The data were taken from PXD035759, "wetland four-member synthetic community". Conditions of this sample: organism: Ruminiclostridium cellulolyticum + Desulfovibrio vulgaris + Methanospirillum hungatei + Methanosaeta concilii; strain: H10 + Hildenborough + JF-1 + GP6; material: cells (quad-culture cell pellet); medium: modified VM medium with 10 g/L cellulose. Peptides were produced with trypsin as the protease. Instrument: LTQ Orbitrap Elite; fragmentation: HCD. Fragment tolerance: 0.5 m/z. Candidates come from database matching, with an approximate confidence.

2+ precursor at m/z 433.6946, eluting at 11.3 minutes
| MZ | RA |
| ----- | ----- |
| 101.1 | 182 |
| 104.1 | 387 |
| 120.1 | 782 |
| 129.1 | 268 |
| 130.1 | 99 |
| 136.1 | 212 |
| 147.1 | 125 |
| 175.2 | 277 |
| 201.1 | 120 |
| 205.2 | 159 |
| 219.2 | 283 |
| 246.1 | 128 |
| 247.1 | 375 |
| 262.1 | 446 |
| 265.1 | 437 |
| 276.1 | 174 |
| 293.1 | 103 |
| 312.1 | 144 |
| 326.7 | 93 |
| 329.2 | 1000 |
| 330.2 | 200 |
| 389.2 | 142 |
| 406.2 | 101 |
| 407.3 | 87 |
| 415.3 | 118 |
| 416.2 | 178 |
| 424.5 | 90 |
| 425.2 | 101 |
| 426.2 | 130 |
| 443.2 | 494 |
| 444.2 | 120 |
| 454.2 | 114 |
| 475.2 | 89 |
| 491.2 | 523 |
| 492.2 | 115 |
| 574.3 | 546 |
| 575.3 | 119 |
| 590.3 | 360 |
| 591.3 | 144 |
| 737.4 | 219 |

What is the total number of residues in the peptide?
Residue count: 7.

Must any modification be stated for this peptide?
No, there is none to report.

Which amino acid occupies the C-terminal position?
R = arginine.

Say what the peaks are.
immonium M at 104.1, immonium Y at 136.1, y1 at 175.2, a2 at 265.1, b2 at 293.1, y3 at 329.2, b3-H2O at 406.2, y4-NH3 at 426.2, y4 at 443.2, y4 isotope at 444.2, y5 at 574.3, y5 isotope at 575.3, y6 at 737.4

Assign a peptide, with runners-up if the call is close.
1) EYMNPGR - confident